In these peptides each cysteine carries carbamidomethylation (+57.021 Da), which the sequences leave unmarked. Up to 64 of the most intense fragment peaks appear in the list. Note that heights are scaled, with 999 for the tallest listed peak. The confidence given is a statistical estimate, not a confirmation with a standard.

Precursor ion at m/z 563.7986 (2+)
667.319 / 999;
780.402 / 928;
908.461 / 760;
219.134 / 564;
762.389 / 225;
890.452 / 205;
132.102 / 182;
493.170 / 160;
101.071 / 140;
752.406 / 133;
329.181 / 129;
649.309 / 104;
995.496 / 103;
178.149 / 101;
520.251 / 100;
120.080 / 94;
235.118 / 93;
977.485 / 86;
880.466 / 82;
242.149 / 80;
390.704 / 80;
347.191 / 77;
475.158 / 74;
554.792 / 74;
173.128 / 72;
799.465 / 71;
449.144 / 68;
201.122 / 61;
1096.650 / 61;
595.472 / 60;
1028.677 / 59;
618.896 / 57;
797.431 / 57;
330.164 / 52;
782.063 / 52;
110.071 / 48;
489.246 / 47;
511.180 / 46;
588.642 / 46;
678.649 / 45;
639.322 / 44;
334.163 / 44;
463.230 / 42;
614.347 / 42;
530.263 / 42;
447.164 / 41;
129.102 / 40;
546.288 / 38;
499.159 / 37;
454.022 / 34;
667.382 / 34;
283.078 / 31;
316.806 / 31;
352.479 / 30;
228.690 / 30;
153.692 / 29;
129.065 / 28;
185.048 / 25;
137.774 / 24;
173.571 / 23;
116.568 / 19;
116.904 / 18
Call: HPIDGFLQSL
Match confidence: 0.99
Modifications: none; Calculated monoisotopic mass: 1125.5819 Da; Precursor mass error: +0.7 ppm; Intensity explained: 78%; Backbone bonds with an ion: 7 of 9; Protein's organism: Homo sapiens
Ions assigned: 101.071 -> Imm-Q | 110.071 -> Imm-H | 120.080 -> Imm-F | 132.102 -> y1 | 201.122 -> y2-H2O | 219.134 -> y2 | 235.118 -> b2 | 242.149 -> int LQ | 329.181 -> y3-H2O | 330.164 -> y3-NH3 | 334.163 -> b6 2+ | 347.191 -> y3 | 390.704 -> b7 2+ | 463.230 -> b4 | 489.246 -> b9-H2O 2+ | 520.251 -> b5 | 530.263 -> int PIDGF | 554.792 -> precursor-H2O 2+ | 639.322 -> a6 | 649.309 -> b6-H2O | 667.319 -> b6 | 752.406 -> a7 | 762.389 -> b7-H2O | 780.402 -> b7 | 880.466 -> a8 | 890.452 -> b8-H2O | 908.461 -> b8 | 977.485 -> b9-H2O | 995.496 -> b9

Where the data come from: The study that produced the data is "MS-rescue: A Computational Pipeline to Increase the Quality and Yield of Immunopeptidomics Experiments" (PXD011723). The sample comes from Homo sapiens. Which protease was used? None; the peptides were measured undigested. Instrument | Orbitrap Fusion Lumos.